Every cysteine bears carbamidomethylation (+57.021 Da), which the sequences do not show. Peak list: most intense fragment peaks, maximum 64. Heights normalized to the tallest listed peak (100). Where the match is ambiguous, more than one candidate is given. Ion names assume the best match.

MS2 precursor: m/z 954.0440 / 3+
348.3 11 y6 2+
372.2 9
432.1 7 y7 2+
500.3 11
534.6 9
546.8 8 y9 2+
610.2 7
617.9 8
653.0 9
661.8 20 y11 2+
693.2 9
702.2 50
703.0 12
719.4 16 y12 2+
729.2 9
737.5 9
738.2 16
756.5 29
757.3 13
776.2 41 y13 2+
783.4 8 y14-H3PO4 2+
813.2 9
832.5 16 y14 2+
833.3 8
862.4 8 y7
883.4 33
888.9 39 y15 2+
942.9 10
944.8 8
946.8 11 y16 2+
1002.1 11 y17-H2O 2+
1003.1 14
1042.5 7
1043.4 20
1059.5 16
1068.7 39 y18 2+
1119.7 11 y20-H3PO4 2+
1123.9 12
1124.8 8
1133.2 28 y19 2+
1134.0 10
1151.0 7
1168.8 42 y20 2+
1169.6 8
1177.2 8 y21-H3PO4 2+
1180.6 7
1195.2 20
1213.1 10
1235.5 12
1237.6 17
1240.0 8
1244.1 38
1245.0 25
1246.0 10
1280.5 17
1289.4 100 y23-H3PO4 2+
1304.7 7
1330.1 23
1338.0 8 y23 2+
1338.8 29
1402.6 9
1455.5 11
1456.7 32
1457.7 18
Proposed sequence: NAGS(ph)DAEDEDIILDDDDDS(ph)PVARPR (very strong)
PTMs: phosphorylation on S4 and phosphorylation on S19
Monoisotopic mass: 2859.1121 Da
Precursor error: -0.7 ppm
Intensity explained: 39%
Cleavages seen: 13 of 24
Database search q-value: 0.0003
Precursor neutral mass: 2859.110 Da
Residues whose order the peaks leave open: N1-A2, G3-D5, D8-E9, P20-R25

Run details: The sample: organism: Chlamydomonas reinhardtii; material: cells; genotype: tar1-1 mutant; medium: photoautotrophic, nitrogen-deficient, air with 5% CO2. Digestion protease: trypsin. The spectra were recorded on LTQ Orbitrap. Fragments were measured at unit resolution, so match them within 0.5 m/z.